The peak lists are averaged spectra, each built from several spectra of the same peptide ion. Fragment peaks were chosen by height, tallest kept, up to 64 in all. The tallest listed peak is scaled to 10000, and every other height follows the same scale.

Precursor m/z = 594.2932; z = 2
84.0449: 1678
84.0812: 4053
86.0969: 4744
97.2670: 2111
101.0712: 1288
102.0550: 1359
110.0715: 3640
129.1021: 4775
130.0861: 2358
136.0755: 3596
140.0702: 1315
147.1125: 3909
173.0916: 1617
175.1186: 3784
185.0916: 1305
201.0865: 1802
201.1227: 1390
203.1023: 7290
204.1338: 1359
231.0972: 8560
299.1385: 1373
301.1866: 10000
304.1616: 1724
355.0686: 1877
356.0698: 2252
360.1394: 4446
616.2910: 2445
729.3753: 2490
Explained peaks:
* 147.1125 = y1 +K
* 204.1338 = y2 +G
* 301.1866 = y3 +P
* 616.2910 = y6 +AEN[+0.9840]
* 729.3753 = y7 +I
* 231.0972 = b2 +TE
* 360.1394 = b3 +E
* 129.1021 = y1-H2O
* 130.0861 = y1-NH3
* 203.1023 = a2
* 173.0916 = internal AE-CO
* 201.0865 = internal AE
* 84.0449 = imm(E-H2O)
* 84.0812 = imm(K-NH3)
* 86.0969 = imm(L/I)
* 102.0550 = imm(E)
Putative peptide: TEEVIAEN[+0.9840]PGK
Estimated confidence: 0.99
Alternative assignments: none found
Elemental formula: C50H82N12O21
Calculated mass: 1186.5717 Da
Matched intensity: 71%
Bond coverage: 7 of 10
Species: Escherichia coli
Order not fixed by the main ion series: T1-E2, A6-N8

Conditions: The sample is from Escherichia coli. Method used for fragmentation: HCD.